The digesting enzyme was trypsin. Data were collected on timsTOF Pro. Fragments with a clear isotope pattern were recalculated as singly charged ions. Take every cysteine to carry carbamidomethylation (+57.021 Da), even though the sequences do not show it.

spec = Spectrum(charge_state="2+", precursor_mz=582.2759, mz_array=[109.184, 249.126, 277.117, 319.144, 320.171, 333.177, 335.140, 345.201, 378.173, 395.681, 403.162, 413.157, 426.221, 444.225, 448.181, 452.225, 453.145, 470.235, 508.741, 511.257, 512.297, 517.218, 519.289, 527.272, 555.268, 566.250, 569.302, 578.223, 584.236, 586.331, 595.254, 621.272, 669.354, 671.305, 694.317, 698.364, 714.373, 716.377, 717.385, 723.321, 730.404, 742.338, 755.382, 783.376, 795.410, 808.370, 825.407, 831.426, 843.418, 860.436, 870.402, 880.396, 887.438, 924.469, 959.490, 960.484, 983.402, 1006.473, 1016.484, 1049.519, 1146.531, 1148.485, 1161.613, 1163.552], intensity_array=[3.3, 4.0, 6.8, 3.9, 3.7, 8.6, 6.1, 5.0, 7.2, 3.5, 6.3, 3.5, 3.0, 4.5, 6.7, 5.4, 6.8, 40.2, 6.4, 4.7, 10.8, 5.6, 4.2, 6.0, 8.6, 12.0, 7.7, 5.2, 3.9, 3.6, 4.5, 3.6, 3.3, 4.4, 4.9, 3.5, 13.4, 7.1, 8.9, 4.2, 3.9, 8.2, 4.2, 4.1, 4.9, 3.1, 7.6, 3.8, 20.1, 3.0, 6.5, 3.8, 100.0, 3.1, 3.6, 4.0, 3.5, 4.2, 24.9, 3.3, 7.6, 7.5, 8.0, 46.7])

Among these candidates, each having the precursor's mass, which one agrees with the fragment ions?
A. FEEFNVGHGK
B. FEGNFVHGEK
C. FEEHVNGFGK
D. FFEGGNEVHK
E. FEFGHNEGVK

B, namely FEGNFVHGEK. Matches (b and y ions) = 5 for A, 12 for B, 5 for C, 3 for D and 5 for E.

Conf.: confident
Assignments: {"y8": 887.438, "precursor": 1163.552, "y4": 470.235, "y9": 1016.484, "y3": 333.177, "y5": 569.302, "y6": 716.377, "b2": 277.117, "b4": 448.181, "b8-H2O": 870.402, "y9++": 508.741, "y4-H2O": 452.225, "b5-NH3": 578.223, "b6": 694.317, "y8++": 444.225, "b5": 595.254, "a2": 249.126, "y6-H2O": 698.364}